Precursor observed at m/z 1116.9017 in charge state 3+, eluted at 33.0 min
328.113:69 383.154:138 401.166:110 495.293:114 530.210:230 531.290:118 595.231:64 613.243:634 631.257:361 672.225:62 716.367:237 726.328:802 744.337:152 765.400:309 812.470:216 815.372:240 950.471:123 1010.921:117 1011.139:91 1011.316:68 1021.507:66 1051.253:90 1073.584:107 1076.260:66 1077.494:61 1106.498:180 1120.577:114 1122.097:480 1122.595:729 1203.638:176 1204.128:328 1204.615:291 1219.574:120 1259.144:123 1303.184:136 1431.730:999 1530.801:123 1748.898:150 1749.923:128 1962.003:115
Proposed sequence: (fo)-GLSDETLAQYPLAGGVFAVPVDVAGQPQHEVR
Confidence: 90%
Alternative assignments: none found
PTMs: formylation on the N-terminus
Mass error: +1.4 ppm
Bond coverage: 16 of 31
Source protein: D-xylonolactone lactonase (xylC, Q9A9Z1)
Position in protein: 256-287
Protein's organism: Caulobacter vibrioides
Observed mass: 3347.683 Da
Peaks accounted for: 1431.73 is y13, 726.33 is b7-H2O, 1122.60 is y22(2+) isotope, 613.24 is b6-H2O, 1122.10 is y22(2+), 631.26 is b6, 765.40 is y6, 815.37 is b8, 716.37 is y13(2+), 530.21 is b5, 1106.50 is b10, 1203.64 is y23(2+), 744.34 is b7, 1748.90 is y16, 383.15 is b4-H2O, 1303.18 is y25(2+), 950.47 is y8, 1530.80 is y14, 1259.14 is y24-NH3(2+), 1962.00 is y19, 1120.58 is y10, 495.29 is internal PLAGGV, 401.17 is b4, 1073.58 is y21(2+), 1021.51 is y9

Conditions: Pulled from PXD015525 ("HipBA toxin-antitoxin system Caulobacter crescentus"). The sample was obtained from Caulobacter vibrioides NA1000. Sample details: strain: NA1000; material: cells; genotype: wild type; time: exponential phase; medium: PYE; extract: SCX fraction, IMAC phosphopeptide enrichment. The digest was prepared with trypsin. Mass spectrometer: Q Exactive. Fragmentation method: HCD.